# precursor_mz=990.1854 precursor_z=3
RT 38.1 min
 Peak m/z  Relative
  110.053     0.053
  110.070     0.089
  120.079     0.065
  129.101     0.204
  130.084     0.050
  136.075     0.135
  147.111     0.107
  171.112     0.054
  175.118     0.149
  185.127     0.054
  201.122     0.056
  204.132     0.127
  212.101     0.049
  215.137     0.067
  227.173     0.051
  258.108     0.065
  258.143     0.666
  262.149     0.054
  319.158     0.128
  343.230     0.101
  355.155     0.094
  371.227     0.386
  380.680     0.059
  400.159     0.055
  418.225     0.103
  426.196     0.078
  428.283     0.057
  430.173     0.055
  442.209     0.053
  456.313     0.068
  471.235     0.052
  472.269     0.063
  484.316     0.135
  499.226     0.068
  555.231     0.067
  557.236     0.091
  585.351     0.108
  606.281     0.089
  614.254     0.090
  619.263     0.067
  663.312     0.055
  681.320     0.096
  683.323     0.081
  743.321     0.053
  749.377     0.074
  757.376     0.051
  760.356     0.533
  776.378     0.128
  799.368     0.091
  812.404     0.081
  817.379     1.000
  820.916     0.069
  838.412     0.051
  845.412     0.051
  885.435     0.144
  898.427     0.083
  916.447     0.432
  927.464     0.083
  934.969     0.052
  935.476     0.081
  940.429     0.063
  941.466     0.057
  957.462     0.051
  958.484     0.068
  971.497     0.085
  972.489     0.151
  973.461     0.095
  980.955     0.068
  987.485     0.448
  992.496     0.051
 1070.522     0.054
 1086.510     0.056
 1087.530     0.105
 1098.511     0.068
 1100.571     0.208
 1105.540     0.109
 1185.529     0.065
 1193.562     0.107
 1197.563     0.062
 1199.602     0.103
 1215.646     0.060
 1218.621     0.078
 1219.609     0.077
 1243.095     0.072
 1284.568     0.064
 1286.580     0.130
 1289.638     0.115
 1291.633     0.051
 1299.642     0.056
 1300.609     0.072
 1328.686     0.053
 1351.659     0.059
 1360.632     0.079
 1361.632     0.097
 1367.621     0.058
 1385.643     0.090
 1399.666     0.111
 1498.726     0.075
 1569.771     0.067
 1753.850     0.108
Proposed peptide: SGIILTSSAQEKPQEAEVIAVGPGGMVDGK (confident, 99%)
Formula: C127H214N34O45S
Precursor error: +4.1 ppm
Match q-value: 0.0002
Neutral mass: 2967.534 Da
Residues the ladder does not order: S1-I3, A9-E11, P13-E15, G25-M26
Labelled peaks: y1-H2O = 129.101, y1-NH3 = 130.084, y1 = 147.111, int. GI = 171.112, int. IA = 185.127, y2 = 204.132, int. GPG = 212.101, int. LT = 215.137, int. II = 227.173, int. QE = 258.108, b3 = 258.143, y3 = 319.158, a4 = 343.230, int. PQE = 355.155, b4 = 371.227, y8^2 = 380.680, y4 = 418.225, int. PQEA = 426.196, int. PGGMV = 442.209, a5 = 456.313, b5 = 484.316, int. PQEAE = 555.231, int. PGGMVD = 557.236, b6 = 585.351, y6 = 606.281, y7 = 663.312, y8-NH3 = 743.321, y8 = 760.356, y9-H2O = 799.368, b16-NH3^2 = 812.404, y9 = 817.379, b16^2 = 820.916, b17^2 = 885.435, y10-H2O = 898.427, y10 = 916.447, b18^2 = 934.969, b18^2 iso1 = 935.476, y19^2 = 941.466, y11 = 987.485, b11-NH3 = 1070.522, b11 = 1087.530, y12 = 1100.571, y22^2 = 1105.540, b12 = 1215.646, y25^2 = 1243.095, y26^2 = 1299.642, y14 = 1328.686, b15 = 1569.771, y18 = 1753.850

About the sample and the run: Digestion was done with trypsin. Acquisition: HCD on Orbitrap Exploris 480.